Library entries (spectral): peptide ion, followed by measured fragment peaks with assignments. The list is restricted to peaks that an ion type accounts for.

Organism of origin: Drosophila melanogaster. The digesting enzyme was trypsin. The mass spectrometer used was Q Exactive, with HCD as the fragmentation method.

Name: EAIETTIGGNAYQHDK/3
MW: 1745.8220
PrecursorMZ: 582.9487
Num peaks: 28
102.06 367 a_1
110.07 365 Imm-H
129.10 328 y_1-H2O
130.09 189 y_1-NH3
136.08 597 Imm-Y
147.11 201 y_1
173.09 539 a_2
183.08 251 b_2-H2O
185.09 226 int TT-H2O
187.14 470 int TI-CO
201.09 466 b_2
203.10 205 int TT
215.14 259 int TI
243.13 293 int IE
253.09 134 int HD
262.14 167 y_2
296.16 180 b_3-H2O
399.20 388 y_3
495.22 289 y_9 2+
510.23 130 y_4-NH3
527.26 145 y_4
551.77 231 y_10 2+
690.32 294 y_5
761.36 188 y_6
932.42 196 y_8
972.42 132 y_9-NH3
989.44 999 y_9
1102.53 206 y_10
P(correct): 0.99

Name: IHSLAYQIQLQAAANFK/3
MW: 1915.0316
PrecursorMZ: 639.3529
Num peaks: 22
101.07 457 Imm-Q
110.07 288 Imm-H
120.08 999 Imm-F
129.10 505 y_1-H2O
130.09 106 y_1-NH3
136.08 582 Imm-Y
147.11 267 y_1
201.12 99 int SL
207.11 348 int AY-CO
235.11 315 int AY
242.15 221 int QI
251.15 83 b_2
292.13 80 int YQ
294.18 95 y_2
479.26 220 y_4
522.31 374 b_5
550.30 104 y_5
621.34 345 y_6
685.37 195 b_6
732.37 81 y_7-NH3
813.42 311 b_7
862.48 104 y_8
P(correct): 0.99

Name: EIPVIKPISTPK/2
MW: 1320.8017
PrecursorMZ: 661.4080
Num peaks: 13
102.06 199 a_1
129.10 586 y_1-H2O
130.09 213 y_1-NH3
147.11 431 y_1
215.14 855 a_2
243.13 217 b_2
244.16 389 y_2
310.21 206 int IPV
540.34 999 y_10 2+
642.38 484 y_6
770.48 248 y_7
883.56 331 y_8
1079.68 294 y_10
P(correct): 0.99

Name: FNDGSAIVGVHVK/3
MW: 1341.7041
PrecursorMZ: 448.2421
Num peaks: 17
110.07 286 Imm-H
120.08 999 Imm-F
129.10 335 y_1-H2O
130.09 80 y_1-NH3
147.11 127 y_1
209.14 65 int VH-CO
230.08 64 int ND
237.13 151 int VH
246.18 55 y_2
262.12 57 b_2
294.16 234 int GVH
365.23 86 y_3-H2O
383.24 157 y_3
393.22 216 int VGVH
464.30 49 y_4-H2O
539.33 303 y_5
638.40 279 y_6
P(correct): 0.99

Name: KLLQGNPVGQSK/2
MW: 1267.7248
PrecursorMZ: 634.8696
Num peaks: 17
101.07 104 Imm-Q
101.11 82 a_1
129.10 999 y_1-H2O
130.09 129 y_1-NH3
147.11 209 y_1
234.14 180 y_2
242.19 78 b_2
337.26 63 b_3-H2O
355.27 60 b_3
419.22 237 y_4
615.35 283 y_6
637.37 64 b_6-NH3
654.39 99 b_6
786.41 237 y_8
897.44 104 y_9-NH3
914.47 119 y_9
1027.55 212 y_10
P(correct): 0.99